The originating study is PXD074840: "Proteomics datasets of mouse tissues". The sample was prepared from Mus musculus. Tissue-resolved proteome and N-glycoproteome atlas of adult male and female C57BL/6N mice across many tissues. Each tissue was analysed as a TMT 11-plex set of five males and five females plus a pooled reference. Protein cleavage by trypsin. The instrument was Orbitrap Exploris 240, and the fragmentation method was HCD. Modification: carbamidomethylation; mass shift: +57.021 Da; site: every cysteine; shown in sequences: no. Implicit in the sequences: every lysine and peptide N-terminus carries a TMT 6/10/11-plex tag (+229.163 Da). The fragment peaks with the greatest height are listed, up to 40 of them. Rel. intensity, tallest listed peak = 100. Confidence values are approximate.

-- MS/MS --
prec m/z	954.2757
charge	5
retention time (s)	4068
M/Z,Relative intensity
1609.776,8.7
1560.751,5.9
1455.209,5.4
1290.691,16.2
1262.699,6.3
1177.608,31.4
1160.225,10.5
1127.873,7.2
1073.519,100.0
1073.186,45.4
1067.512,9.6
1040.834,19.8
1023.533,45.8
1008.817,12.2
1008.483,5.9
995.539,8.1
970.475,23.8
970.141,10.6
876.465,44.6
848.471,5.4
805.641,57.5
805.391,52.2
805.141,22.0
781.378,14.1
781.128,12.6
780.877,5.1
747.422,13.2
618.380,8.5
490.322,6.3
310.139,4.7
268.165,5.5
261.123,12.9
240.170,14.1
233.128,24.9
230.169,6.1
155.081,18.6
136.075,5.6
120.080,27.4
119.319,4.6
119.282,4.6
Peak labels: 970.141: y23+++, 1008.483: y24+++ +D, 1560.751: y25++ +P, 1040.834: y25+++, 1073.186: y26+++ +P, 490.322: b2+ +LF, 618.380: b3+ +Q, 747.422: b4+ +E, 876.465: b5+ +E, 1023.533: b6+ +F, 1177.608: b8+ +PG, 1290.691: b9+ +I, 848.471: a5+, 995.539: a6+, 1262.699: a9+, 268.165: internal PGI, 310.139: internal PPD, 120.080: F immonium, 136.075: Y immonium, 230.169: tag ion, 970.475: y23+++ isotope, 1008.817: y24+++ isotope, 1073.519: y26+++ isotope
First choice: LFQEEFPGIPYPPDAAVECHRGECQSEGVLFFQGNRK
ID confidence: 0.90
Calculated mass: 4766.3416 Da; Intensity explained: 62%; Bonds covered: 11 of 36; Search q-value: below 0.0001; Order taken from the database: L1-F2, P7-G8, P10-Y11, A15-K37